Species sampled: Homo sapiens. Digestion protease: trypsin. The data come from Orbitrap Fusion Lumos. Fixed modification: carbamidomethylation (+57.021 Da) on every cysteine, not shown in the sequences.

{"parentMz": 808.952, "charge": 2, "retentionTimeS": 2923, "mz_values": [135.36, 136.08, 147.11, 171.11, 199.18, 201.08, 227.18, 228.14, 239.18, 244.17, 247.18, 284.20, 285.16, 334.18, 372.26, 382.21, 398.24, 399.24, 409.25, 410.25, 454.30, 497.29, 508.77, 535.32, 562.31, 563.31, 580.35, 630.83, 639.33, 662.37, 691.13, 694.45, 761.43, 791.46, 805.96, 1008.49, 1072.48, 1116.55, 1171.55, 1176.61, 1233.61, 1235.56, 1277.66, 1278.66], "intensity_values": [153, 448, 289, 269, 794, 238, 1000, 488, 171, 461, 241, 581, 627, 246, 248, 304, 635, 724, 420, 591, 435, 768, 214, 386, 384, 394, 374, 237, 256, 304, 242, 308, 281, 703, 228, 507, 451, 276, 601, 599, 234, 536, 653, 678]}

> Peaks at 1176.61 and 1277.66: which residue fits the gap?
The step is 101.05; threonine (T) has residue mass 101.05 and matches it.

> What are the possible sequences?
LLITGTEQFNQKPK
Estimated probability: 0.99
Other contenders: n/a

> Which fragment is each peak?
227.18: b_2
199.18: a_2
1278.66: y_11 iso1
1277.66: y_11
1176.61: y_10
244.17: y_2
147.11: y_1
761.43: y_6
639.33: y_11++
372.26: y_3

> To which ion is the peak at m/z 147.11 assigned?
m/z 147.11 is identified as y_1, representing the last residue (K), charge 1+.

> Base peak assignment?
The identity of the m/z 227.18 peak is b_2: the first 2 residues (LL), charge 1+.